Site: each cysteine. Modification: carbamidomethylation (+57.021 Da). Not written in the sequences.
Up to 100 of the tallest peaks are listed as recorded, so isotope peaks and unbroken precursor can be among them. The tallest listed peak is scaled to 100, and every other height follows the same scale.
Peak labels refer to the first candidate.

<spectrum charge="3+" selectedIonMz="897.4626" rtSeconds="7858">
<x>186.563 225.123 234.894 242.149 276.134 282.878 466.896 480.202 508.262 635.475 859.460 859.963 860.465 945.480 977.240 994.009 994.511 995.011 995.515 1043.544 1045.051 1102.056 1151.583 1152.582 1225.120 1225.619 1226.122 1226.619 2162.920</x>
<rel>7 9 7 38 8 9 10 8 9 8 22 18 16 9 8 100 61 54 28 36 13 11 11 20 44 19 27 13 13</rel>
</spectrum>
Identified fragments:
- y14^2, 859.460
- y16^2 +GD, 945.480
- y17^2 +P, 994.009
- y18^2 +V, 1043.544
- y20^2 +TD, 1151.583
- y21^2 +F, 1225.120
- b2 +LQ, 242.149
- b2-17, 225.123
- int(QF), 276.134
- y14^2 isotope, 859.963
- y14^2 2nd isotope, 860.465
- y17^2 isotope, 994.511
- y17^2 2nd isotope, 995.011
- y17^2 3rd isotope, 995.515
- y21^2 isotope, 1225.619
- y21^2 2nd isotope, 1226.122
- y21^2 3rd isotope, 1226.619
Likeliest peptide: LQFTDVPGDIFANQCVRNELVVR
Confidence in the match: very likely, 90%
Modifications: only the fixed ones | Chemical formula: C118H188N34O36S | Precursor mass error: +0.5 ppm | Matched intensity: 80% | Backbone bonds with an ion: 6 of 22 | Protein match: Glucose-6-phosphate 1-dehydrogenase (G6PD, A0A671W2T6) | Position in protein: 398-420 | Taxon: Sparus aurata

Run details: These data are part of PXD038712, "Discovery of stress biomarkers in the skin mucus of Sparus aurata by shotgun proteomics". The sample material stems from Sparus aurata. The sample: material: skin mucus; treatment: hypoxia. The enzyme used for digestion was trypsin. Acquisition was done on Q Exactive.